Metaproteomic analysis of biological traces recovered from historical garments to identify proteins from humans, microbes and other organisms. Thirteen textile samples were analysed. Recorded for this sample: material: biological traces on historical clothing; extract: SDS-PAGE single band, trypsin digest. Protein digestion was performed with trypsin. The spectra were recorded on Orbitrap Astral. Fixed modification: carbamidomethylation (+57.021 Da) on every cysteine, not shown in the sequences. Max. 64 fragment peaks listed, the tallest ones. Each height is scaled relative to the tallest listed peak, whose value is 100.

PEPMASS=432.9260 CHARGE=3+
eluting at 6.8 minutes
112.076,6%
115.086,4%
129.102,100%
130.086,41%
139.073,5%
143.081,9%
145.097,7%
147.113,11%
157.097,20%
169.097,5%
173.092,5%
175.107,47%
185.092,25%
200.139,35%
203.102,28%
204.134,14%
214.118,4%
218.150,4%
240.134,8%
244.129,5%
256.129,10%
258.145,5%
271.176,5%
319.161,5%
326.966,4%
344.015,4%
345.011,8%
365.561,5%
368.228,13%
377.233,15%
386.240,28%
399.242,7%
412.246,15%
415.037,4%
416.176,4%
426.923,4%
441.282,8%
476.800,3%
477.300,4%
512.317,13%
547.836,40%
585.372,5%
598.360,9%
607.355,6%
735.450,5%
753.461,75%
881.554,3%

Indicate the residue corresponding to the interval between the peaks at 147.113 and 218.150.
Gap 71.037: alanine (A), residue mass 71.037.

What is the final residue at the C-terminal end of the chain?
Residue: lysine (K).

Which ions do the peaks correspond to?
y1-H2O (129.102), y8 (753.461), a2 (175.107), y1-NH3 (130.086), y12(2+) (547.836), y2-H2O (200.139), b2 (203.102), y4 (386.240), b2-H2O (185.092), y8(2+) (377.233), y11(2+) (512.317), y4-H2O (368.228), y1 (147.113), b3-H2O (256.129), y13(2+) (598.360), AA internal (143.081), y9(2+) (441.282), PAA internal (240.134), y3(2+) (145.097), y13(3+) (399.242), y6 (585.372), TAA internal (244.129), y3-H2O (271.176), TA internal (173.092), PA internal (169.097), y12(3+) (365.561), AAA internal (214.118), y2 (218.150), prec-H2O(3+) (426.923), y10(2+) 13C (477.300), AA-CO internal (115.086), y10(2+) (476.800), y9 (881.554)

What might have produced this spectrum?
TTAAAKPAAKPAAK (confidence 0.99)